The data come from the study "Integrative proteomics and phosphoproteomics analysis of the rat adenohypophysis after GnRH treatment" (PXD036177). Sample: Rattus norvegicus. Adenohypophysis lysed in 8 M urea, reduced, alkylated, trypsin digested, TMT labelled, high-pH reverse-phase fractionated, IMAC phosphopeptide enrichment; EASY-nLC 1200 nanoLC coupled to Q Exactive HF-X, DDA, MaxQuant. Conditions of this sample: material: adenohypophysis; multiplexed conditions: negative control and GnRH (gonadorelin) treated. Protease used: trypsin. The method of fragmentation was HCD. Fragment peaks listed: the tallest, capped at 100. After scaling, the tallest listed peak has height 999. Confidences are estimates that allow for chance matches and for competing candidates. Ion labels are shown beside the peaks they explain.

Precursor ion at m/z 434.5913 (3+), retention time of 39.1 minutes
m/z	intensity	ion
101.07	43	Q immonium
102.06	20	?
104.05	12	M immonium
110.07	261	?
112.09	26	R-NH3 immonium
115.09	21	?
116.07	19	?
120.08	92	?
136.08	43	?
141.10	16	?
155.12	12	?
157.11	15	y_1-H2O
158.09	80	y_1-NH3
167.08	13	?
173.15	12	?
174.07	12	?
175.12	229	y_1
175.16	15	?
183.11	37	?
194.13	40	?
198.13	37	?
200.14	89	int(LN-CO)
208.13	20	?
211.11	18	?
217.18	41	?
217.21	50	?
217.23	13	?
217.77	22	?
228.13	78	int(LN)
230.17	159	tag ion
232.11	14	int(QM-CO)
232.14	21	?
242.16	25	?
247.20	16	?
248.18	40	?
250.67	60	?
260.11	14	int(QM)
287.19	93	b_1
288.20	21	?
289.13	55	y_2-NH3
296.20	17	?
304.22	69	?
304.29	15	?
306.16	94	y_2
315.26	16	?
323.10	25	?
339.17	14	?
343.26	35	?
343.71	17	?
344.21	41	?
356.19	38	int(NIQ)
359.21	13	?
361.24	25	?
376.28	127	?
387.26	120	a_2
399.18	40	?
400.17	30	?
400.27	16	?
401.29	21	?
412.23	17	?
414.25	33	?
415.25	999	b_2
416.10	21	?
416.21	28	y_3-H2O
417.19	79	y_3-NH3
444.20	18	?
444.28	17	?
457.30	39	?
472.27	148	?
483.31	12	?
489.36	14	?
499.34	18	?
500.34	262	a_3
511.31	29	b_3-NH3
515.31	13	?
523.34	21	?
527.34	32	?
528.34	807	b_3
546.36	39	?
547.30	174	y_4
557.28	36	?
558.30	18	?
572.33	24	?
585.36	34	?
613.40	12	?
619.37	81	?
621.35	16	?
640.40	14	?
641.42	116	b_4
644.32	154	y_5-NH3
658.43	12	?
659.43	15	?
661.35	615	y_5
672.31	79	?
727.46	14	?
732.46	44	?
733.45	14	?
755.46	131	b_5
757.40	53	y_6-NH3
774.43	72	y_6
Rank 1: [TMT6plex]-GQILNIQMR, probability 0.99
Modified residues: a TMT 6/10/11-plex tag on the N-terminus
Calculated mass: 1300.7488 Da
Precursor error: +2.5 ppm
Backbone bonds with an ion: 7 of 8
Precursor neutral mass: 1300.752 Da